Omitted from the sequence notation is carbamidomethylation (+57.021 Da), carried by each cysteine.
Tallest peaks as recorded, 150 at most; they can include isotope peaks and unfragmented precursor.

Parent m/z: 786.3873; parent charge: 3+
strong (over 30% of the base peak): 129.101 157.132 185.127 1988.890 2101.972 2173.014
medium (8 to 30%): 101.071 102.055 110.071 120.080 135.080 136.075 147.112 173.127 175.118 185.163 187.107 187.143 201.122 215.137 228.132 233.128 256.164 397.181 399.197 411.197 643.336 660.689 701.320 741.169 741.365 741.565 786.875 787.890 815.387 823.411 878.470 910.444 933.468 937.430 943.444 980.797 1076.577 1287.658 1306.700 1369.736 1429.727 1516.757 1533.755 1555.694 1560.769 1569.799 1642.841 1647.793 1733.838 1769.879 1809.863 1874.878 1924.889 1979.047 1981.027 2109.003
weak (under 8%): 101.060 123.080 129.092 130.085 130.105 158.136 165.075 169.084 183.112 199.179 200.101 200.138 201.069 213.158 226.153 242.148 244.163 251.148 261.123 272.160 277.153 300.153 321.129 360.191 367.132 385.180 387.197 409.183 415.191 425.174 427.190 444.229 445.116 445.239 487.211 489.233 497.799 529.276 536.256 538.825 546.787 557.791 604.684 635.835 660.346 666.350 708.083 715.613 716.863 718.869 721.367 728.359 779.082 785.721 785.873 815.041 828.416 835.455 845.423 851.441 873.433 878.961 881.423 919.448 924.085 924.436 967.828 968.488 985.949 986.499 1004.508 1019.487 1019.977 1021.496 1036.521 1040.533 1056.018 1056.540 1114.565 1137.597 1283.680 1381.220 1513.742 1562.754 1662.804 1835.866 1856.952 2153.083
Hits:
1. IAALNASSTIEDDHEGSFKSHK [0.90]
Modified residues: none
Calculated mass: 2356.1295 Da
Bond coverage: 8 of 21
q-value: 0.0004
Precursor neutral mass: 2356.140 Da
Stretches of unproven order: I1-A2, A6-S8, T9-D13, E15-H21
Fragment annotation: y1 = 147.112, y8 = 919.448, y9 = 1056.540, y14²⁺ = 815.387, y17 = 1874.878, y18 = 1988.890, y19 = 2101.972, y20 = 2173.014, b2 = 185.127, b3 = 256.164, y1-H2O = 129.101, y1-NH3 = 130.085, y7-NH3²⁺ = 387.197, y18-H2O²⁺ = 985.949, a2 = 157.132, imm E = 102.055, imm H = 110.071, imm F = 120.080, y1-H2O+i = 130.105, a2+i = 158.136

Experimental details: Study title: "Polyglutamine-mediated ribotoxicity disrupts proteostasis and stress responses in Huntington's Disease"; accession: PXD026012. The study's record names Homo sapiens and Mus musculus. Sample conditions: method: HCD, Orbitrap MS/MS peak list (MaxQuant). The protein sample was treated with trypsin for digestion. The peak lists were processed by MaxQuant, which moves fragments of known charge to their 1+ m/z.